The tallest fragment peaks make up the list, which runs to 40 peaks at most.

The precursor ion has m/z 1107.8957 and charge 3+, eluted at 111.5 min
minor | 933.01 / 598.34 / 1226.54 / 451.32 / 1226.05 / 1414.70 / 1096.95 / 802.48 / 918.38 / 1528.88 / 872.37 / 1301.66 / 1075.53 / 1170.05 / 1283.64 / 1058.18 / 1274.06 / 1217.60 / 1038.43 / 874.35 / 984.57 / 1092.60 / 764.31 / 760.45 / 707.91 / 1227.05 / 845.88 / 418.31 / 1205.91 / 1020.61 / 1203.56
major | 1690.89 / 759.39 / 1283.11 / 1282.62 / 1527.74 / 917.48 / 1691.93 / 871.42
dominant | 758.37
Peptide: [TMTpro]-IAGQQDPGTELLYC[Carbamidomethyl]ENEDLIC[Carbamidomethyl]FK[TMTpro] (0.99)
Molecular formula: C133[13C]14H231N31[15N]4O47S2 | Error: +3.0 ppm | Bonds covered: 13 of 22
Fragment assignments: 418.31 (b1); 451.32 (y1); 598.34 (y2); 707.91 (b11^2); 758.37 (y3); 759.39 (y3 13C); 764.31 (b12^2); 802.48 (b5); 845.88 (b13^2); 871.42 (y4); 872.37 (y4 13C); 917.48 (b6); 918.38 (b6 13C); 984.57 (y5); 1038.43 (b16-H2O^2); 1075.53 (y14^2); 1203.56 (y17^2); 1226.54 (b19^2); 1274.06 (b20-H2O^2 or b20-NH3^2); 1283.11 (b20^2); 1301.66 (b10); 1414.70 (b11); 1527.74 (b12); 1528.88 (b12 13C); 1690.89 (b13); 1691.93 (b13 13C)

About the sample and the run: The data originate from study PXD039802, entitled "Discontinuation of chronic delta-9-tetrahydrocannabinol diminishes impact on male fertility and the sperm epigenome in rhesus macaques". The analysed material came from Macaca mulatta. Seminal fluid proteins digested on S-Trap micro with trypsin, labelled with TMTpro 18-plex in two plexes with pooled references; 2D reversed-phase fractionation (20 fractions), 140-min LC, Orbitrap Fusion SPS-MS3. Proteins were cut into peptides with trypsin. Measurements were performed with Orbitrap Fusion as the instrument. Fragment m/z values are accurate only to about 0.5.